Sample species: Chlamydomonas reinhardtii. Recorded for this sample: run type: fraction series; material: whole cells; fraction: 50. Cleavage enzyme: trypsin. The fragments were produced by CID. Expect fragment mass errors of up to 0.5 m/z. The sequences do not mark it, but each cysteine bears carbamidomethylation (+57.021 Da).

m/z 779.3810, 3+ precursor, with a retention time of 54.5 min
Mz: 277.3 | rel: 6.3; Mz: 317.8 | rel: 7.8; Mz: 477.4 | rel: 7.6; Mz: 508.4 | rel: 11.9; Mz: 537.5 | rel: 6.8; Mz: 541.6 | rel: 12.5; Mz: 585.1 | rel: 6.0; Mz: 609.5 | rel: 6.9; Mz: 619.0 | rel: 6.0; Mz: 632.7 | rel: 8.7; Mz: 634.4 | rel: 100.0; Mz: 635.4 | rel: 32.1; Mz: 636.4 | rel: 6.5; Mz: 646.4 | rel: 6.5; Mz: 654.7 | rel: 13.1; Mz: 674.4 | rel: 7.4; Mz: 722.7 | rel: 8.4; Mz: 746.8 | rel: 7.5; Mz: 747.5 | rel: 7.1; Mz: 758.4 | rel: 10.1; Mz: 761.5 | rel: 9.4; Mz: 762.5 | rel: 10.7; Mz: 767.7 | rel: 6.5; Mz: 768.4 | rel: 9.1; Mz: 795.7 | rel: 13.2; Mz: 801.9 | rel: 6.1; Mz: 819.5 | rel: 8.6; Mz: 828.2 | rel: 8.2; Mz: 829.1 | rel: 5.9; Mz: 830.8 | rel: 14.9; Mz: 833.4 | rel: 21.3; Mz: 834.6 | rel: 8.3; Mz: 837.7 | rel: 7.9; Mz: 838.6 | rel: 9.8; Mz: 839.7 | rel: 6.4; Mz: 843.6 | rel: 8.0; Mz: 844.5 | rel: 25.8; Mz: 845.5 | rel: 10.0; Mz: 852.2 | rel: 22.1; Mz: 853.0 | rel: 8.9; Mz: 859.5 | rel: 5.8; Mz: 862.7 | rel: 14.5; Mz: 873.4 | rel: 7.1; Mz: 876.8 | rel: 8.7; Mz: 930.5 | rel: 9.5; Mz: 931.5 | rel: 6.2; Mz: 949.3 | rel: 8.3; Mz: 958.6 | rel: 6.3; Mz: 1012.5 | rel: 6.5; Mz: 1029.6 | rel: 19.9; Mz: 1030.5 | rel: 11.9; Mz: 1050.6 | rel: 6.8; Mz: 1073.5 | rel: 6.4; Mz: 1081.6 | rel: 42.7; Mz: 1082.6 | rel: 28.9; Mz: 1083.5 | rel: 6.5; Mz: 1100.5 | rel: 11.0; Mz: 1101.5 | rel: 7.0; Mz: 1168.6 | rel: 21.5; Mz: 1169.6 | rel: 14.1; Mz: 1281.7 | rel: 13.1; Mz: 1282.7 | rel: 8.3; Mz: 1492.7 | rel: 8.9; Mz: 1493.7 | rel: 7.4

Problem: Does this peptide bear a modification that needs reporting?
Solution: No modifications to list.

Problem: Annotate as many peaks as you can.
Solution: y6 = 634.4, y6++ = 317.8, y7 +I = 747.5, y8 +P = 844.5, y9 +N = 958.6, y10 +D = 1073.5, y11++ +Y = 619.0, y12++ +A = 654.7, b7 = 758.4, b8 +T = 859.5, b9 +A = 930.5, b10 +V = 1029.6, b11 +A = 1100.5, b12++ +Y = 632.7, b14 +DN = 1492.7, b14++ = 746.8, b15++ +P = 795.7, b16++ +I = 852.2, b21++ = 1081.6, b10-NH3 = 1012.5, y6 13C = 635.4, y8 13C = 845.5, b9 13C = 931.5, b10 13C = 1030.5, b11 13C = 1101.5, b14 13C = 1493.7

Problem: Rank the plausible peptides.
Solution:
  WNAGETVTAVAYDNPIPGFGTR [99%]

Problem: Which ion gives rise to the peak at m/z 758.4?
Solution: You are looking at b7 at m/z 758.4, which corresponds to the first 7 residues (WNAGETV), charge 1+.

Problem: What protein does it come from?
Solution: Alpha-1,4 glucan phosphorylase (CHLRE_12g552200v5, A8IYK1), residues 385 to 406; number of other genes with the same peptide: 1.